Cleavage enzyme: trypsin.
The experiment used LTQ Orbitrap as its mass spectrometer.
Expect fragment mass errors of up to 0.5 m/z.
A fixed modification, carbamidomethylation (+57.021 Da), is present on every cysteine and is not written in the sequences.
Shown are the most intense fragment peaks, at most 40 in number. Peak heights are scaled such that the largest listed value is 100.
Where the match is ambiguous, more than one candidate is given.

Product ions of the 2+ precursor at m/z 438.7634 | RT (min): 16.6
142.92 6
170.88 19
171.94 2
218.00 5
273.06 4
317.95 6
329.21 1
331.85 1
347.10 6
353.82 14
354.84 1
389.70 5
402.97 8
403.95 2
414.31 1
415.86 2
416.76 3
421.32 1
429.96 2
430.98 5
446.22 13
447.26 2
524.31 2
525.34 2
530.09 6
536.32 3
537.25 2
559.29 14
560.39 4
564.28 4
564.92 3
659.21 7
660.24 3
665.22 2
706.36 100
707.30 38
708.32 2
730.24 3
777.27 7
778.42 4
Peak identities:
ion	m/z
y(2) +AK	218.00
y(3) +E	347.10
y(4) +V	446.22
y(5) +L	559.29
y(6) +F	706.36
y(6)²⁺	353.82
y(7) +A	777.27
b(2) +VA	170.88
b(3) +F	317.95
b(4) +L	430.98
b(5) +V	530.09
b(6) +E	659.21
b(7) +A	730.24
a(2)	142.92
y(4) M+1	447.26
y(5) M+1	560.39
b(6) M+1	660.24
y(6) M+1	707.30
y(7) M+1	778.42
Proposed sequence: VAFLVEAK
Match probability: 99%
Mods: none
Molecular formula: C42H69N9O11
Theoretical neutral mass: 875.5117 Da
Intensity explained: 83%
Bond coverage: 7 of 7
Source protein: Protein-export protein SecB (secB, B2UE35)
Observed mass: 875.512 Da